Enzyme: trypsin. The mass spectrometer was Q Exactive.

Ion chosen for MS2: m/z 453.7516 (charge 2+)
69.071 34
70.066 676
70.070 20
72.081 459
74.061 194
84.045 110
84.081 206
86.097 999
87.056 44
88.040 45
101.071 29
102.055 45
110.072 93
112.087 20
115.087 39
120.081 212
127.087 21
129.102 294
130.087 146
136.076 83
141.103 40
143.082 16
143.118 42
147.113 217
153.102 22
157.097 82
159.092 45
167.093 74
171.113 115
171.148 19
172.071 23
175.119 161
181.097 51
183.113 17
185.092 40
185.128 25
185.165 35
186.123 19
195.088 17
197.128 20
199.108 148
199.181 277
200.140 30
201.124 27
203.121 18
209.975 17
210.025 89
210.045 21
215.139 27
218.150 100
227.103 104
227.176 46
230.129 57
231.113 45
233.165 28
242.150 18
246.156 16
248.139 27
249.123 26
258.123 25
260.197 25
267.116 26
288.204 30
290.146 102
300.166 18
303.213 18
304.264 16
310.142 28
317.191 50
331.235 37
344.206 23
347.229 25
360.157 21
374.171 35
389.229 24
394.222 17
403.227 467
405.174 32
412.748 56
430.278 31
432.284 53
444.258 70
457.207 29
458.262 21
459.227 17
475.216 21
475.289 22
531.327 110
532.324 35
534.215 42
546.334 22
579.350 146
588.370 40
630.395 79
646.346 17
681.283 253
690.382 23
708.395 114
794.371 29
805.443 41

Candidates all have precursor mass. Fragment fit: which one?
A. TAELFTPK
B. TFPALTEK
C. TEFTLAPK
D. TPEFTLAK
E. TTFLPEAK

Best fit: D
Counting the matched b and y ions gives 3 for A, 4 for B, 3 for C, 10 for D and 4 for E.

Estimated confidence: confident
What each peak is:
* 147.11 = y1
* 218.15 = y2
* 331.24 = y3
* 432.28 = y4
* 579.35 = y5
* 708.40 = y6
* 805.44 = y7
* 403.23 = y7++
* 199.11 = b2
* 475.22 = b4
* 129.10 = y1-H2O
* 130.09 = y1-NH3
* 200.14 = y2-H2O
* 201.12 = y2-NH3
* 690.38 = y6-H2O
* 394.22 = y7-H2O++
* 181.10 = b2-H2O
* 310.14 = b3-H2O
* 457.21 = b4-H2O
* 74.06 = a1
* 171.11 = a2
* 185.13 = int LA
* 197.13 = int TL-H2O
* 215.14 = int TL
* 227.10 = int PE
* 231.11 = int FT-H2O
* 249.12 = int FT
* 374.17 = int PEF
* 70.07 = imm. P
* 84.05 = imm. E-H2O
* 84.08 = imm. K-NH3
* 86.10 = imm. L/I
* 102.06 = imm. E
* 120.08 = imm. F